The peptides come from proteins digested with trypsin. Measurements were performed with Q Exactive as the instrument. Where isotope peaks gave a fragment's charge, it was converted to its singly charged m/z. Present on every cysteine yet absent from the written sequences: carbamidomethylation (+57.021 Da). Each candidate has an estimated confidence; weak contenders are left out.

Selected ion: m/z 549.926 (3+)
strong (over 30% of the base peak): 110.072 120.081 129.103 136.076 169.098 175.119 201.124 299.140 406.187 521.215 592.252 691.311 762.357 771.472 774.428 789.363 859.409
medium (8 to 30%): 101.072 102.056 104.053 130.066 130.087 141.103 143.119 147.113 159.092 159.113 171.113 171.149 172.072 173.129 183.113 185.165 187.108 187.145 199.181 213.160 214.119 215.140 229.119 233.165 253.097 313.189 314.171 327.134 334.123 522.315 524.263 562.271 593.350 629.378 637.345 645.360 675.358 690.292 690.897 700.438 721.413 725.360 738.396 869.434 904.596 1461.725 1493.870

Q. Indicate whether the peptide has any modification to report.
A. Yes, record oxidation on M2.

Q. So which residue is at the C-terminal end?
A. Residue: arginine (R).

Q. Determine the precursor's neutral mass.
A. (m/z − 1.00728) × 3 = 1646.756 Da.

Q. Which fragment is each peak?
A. 102.056 imm(E); 104.053 imm(M); 159.092 imm(W); 175.119 y1; 334.123 b2; 406.187 y3; 521.215 y4; 592.252 y5; 690.292 b5; 725.360 b6-CH4SO; 762.357 y7; 789.363 b6; 859.409 y8

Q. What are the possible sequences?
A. WM(ox)LENVPAVADACR
Match probability: 98%

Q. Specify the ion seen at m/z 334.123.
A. The peak at m/z 334.123 belongs to b2, i.e. the first 2 residues (WM), charge 1+.

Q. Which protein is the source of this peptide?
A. Glycerol kinase, glycosomal (GK, Q9NJP9), residues 147 to 160.

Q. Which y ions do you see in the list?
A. y1, y3, y4, y5, y7 and y8.

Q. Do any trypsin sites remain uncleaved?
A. It has none.